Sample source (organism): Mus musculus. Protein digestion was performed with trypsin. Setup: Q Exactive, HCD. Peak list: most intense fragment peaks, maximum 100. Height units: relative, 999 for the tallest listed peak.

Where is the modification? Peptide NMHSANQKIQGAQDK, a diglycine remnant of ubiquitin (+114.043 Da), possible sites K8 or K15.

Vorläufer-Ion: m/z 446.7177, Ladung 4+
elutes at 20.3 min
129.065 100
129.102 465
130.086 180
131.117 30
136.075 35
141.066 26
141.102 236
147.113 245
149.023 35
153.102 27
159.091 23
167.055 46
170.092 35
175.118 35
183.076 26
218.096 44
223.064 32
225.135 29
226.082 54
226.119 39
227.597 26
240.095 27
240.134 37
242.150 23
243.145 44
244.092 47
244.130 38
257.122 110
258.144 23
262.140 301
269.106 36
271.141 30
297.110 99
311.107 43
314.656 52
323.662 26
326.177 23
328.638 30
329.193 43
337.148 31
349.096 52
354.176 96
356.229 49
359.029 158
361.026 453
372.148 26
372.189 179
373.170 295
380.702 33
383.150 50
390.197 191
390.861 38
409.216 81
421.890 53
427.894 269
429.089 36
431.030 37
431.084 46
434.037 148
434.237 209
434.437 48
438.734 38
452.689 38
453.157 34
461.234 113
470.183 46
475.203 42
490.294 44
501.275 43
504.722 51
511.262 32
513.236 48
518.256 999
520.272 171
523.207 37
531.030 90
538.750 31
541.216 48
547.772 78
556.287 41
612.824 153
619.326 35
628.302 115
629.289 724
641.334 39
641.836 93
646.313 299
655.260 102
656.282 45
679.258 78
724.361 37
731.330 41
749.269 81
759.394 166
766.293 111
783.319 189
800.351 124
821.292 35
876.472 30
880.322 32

A fit to y2 at 262.140, y5 at 518.256 and y6 at 646.313 is obtained with K8 and not with K15. The residue carrying it is K8: NMHSANQK(+114.04)IQGAQDK.

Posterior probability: 99%
Fragment ions: 129.065 internal-GA, 129.102 y1-H2O, 130.086 y1-NH3, 147.113 y1, 183.076 b3-H2O^2+, 218.096 a2, 242.150 internal-IQ, 244.092 internal-QD, 244.130 y2-H2O, 257.122 internal-QGA, 262.140 y2, 269.106 internal-MH, 314.656 y6-H2O^2+, 323.662 y6^2+, 356.229 internal-K(+114.04)I, 372.189 y3-H2O, 373.170 y3-NH3, 383.150 b3, 390.197 y3, 453.157 b4-NH3, 461.234 y4, 470.183 b4, 501.275 y8^2+, 504.722 b8-NH3^2+, 513.236 b8^2+, 518.256 y5, 523.207 b5-H2O, 541.216 b5, 556.287 y9-H2O^2+, 628.302 y6-H2O, 629.289 y6-NH3, 646.313 y6, 655.260 b6, 759.394 y7, 766.293 b7-NH3, 783.319 b7